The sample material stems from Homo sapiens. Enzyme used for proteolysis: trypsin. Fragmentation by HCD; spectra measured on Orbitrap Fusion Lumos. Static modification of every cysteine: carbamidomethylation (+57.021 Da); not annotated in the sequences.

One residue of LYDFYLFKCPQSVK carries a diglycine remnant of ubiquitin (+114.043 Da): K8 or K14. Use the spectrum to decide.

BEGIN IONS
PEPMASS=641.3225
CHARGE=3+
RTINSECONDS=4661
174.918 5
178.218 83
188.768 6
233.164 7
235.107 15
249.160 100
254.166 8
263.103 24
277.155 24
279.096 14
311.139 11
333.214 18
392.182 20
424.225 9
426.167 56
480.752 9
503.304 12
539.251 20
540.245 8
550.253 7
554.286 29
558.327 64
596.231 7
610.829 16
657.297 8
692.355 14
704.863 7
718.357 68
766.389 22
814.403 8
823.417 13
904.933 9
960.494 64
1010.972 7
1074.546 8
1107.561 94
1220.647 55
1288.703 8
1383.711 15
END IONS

The ion evidence from y3 at 333.214, y5 at 558.327 and y6 at 718.357 matches a modified K8 and not a modification on K14. So it is K8: LYDFYLFK(gg)CPQSVK.

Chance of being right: 0.99
Fragment matches: 333.214 = y3 +SVK, 558.327 = y5 +PQ, 718.357 = y6 +C, 960.494 = y7 +K(gg), 480.752 = y7^2, 1107.561 = y8 +F, 554.286 = y8^2, 1220.647 = y9 +L, 610.829 = y9^2, 1383.711 = y10 +Y, 692.355 = y10^2, 823.417 = y12^2 +DF, 904.933 = y13^2 +Y, 277.155 = b2 +LY, 392.182 = b3 +D, 539.251 = b4 +F, 814.403 = y12-H2O^2, 249.160 = a2, 235.107 = DF-CO internal, 263.103 = DF internal, 279.096 = YD internal, 311.139 = FY internal, 424.225 = FYL internal, 426.167 = YDF internal